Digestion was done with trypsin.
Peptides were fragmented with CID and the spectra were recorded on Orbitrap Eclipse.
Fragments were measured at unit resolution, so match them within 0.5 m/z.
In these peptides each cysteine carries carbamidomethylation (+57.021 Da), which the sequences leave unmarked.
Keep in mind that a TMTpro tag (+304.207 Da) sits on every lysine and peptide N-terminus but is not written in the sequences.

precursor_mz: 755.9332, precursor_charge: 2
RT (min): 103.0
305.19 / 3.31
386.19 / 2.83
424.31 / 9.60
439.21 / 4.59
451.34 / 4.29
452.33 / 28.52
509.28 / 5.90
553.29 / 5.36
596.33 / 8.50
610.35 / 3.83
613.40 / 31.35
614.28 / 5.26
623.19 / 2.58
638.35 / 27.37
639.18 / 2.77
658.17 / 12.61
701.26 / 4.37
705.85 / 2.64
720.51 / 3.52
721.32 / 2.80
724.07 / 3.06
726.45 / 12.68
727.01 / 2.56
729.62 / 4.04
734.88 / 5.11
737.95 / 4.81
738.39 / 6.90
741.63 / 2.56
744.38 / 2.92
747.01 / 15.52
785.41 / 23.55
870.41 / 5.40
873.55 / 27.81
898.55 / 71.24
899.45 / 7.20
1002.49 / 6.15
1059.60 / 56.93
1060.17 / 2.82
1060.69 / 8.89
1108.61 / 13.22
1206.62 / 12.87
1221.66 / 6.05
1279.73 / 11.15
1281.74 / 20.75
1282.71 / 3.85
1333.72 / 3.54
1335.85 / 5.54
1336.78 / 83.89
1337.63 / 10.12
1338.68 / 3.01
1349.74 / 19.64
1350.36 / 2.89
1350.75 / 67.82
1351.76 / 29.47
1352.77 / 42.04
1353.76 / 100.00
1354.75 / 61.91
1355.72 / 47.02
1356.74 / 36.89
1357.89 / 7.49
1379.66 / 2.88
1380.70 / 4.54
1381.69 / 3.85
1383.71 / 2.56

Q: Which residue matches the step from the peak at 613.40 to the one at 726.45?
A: The separation is 113.05, consistent with leucine or isoleucine (L/I) at residue mass 113.08.

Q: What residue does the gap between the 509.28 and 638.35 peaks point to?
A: The separation is 129.07, consistent with glutamate (E) at residue mass 129.04.

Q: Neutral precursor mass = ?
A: Result 1509.852 Da; calc: (m/z − 1.00728) × 2.

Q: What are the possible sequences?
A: FGEFLPLLDR
Confidence: 99%

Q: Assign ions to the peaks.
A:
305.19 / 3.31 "none"
386.19 / 2.83 "y3-NH3"
424.31 / 9.60 "a1"
439.21 / 4.59 "none"
451.34 / 4.29 "none"
452.33 / 28.52 "b1"
509.28 / 5.90 "b2"
553.29 / 5.36 "none"
596.33 / 8.50 "y5-NH3"
610.35 / 3.83 "a3"
613.40 / 31.35 "y5"
614.28 / 5.26 "y5 isotope"
623.19 / 2.58 "none"
638.35 / 27.37 "b3"
639.18 / 2.77 "b3 isotope"
658.17 / 12.61 "none"
701.26 / 4.37 "none"
705.85 / 2.64 "none"
720.51 / 3.52 "none"
721.32 / 2.80 "none"
724.07 / 3.06 "none"
726.45 / 12.68 "y6"
727.01 / 2.56 "none"
729.62 / 4.04 "none"
734.88 / 5.11 "none"
737.95 / 4.81 "none"
738.39 / 6.90 "none"
741.63 / 2.56 "none"
744.38 / 2.92 "none"
747.01 / 15.52 "parent-H2O 2+"
785.41 / 23.55 "b4"
870.41 / 5.40 "none"
873.55 / 27.81 "y7"
898.55 / 71.24 "b5"
899.45 / 7.20 "b5 isotope"
1002.49 / 6.15 "y8"
1059.60 / 56.93 "y9"
1060.17 / 2.82 "none"
1060.69 / 8.89 "none"
1108.61 / 13.22 "b7"
1206.62 / 12.87 "none"
1221.66 / 6.05 "b8"
1279.73 / 11.15 "none"
1281.74 / 20.75 "none"
1282.71 / 3.85 "none"
1333.72 / 3.54 "none"
1335.85 / 5.54 "none"
1336.78 / 83.89 "b9"
1337.63 / 10.12 "b9 isotope"
1338.68 / 3.01 "none"
1349.74 / 19.64 "none"
1350.36 / 2.89 "none"
1350.75 / 67.82 "none"
1351.76 / 29.47 "none"
1352.77 / 42.04 "none"
1353.76 / 100.00 "none"
1354.75 / 61.91 "none"
1355.72 / 47.02 "none"
1356.74 / 36.89 "none"
1357.89 / 7.49 "none"
1379.66 / 2.88 "none"
1380.70 / 4.54 "none"
1381.69 / 3.85 "none"
1383.71 / 2.56 "none"

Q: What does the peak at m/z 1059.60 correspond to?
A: m/z 1059.60 is y9: the last 9 residues (GEFLPLLDR), charge 1+.